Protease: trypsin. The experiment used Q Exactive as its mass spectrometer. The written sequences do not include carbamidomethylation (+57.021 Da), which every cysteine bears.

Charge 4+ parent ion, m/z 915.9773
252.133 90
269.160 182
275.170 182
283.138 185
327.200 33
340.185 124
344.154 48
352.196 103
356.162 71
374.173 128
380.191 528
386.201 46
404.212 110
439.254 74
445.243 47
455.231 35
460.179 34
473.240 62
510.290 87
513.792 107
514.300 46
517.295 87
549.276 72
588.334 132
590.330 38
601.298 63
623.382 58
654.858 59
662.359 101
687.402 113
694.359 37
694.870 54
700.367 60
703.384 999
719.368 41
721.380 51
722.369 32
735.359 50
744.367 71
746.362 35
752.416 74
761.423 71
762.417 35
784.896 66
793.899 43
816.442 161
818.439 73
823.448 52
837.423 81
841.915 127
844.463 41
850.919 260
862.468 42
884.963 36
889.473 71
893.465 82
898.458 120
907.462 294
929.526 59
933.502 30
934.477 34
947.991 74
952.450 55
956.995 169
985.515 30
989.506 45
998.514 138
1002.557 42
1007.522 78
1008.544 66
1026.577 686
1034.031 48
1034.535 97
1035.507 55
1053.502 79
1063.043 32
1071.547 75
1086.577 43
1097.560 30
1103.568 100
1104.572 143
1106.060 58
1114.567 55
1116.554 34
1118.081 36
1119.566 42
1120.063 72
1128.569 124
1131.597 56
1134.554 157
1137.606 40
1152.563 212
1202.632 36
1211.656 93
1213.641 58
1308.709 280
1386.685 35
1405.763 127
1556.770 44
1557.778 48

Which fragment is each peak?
{"275.170": "y3 +AGK", "404.212": "y4 +E", "517.295": "y5 +L", "588.334": "y6 +A", "687.402": "y7 +V", "816.442": "y8 +E", "929.526": "y9 +I", "1026.577": "y10 +P", "513.792": "y10²⁺", "1211.656": "y12 +GQ", "1308.709": "y13 +P", "654.858": "y13²⁺", "1405.763": "y14 +P", "703.384": "y14²⁺", "374.173": "b3 +ELM", "473.240": "b4 +V", "601.298": "b5 +Q", "700.367": "b6 +V", "837.423": "b7 +H", "952.450": "b8 +D", "1053.502": "b9 +T", "1152.563": "b10 +V", "1386.685": "b12 +PH", "744.367": "b13²⁺ +T", "793.899": "b14²⁺ +V", "850.919": "b15²⁺ +N", "907.462": "b16²⁺ +I", "956.995": "b17²⁺ +V", "1007.522": "b18²⁺ +T", "1071.547": "b20²⁺ +AG", "1128.569": "b21²⁺ +N", "386.201": "y4-H2O", "1137.606": "y11-NH3", "694.870": "y14-NH3²⁺", "356.162": "b3-H2O", "455.231": "b4-H2O", "1134.554": "b10-H2O", "735.359": "b13-H2O²⁺", "784.896": "b14-H2O²⁺", "841.915": "b15-H2O²⁺", "898.458": "b16-H2O²⁺", "947.991": "b17-H2O²⁺", "998.514": "b18-H2O²⁺", "1034.031": "b19-H2O²⁺", "1063.043": "b20-NH3²⁺", "1119.566": "b21-H2O²⁺", "1120.063": "b21-NH3²⁺", "445.243": "a4", "252.133": "PPG internal", "283.138": "PGQ internal", "327.200": "VQV internal", "340.185": "PIE internal", "344.154": "TAGN internal", "380.191": "PPGQ internal", "439.254": "PIEV internal", "510.290": "PIEVA internal", "549.276": "PHTVN internal", "590.330": "PPGQPI internal", "662.359": "PHTVNI internal", "1034.535": "b19-H2O²⁺+i"}

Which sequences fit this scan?
ELMVQVHDTVPHTVNIVTAGNPPGQPIEVALEAGK (0.99)

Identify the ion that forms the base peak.
Peak at m/z 703.384, assigned y14²⁺: the last 14 residues (PPGQPIEVALEAGK), charge 2+.

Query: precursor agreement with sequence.
From the calculated m/z, 915.9818, an error of -4.9 ppm follows.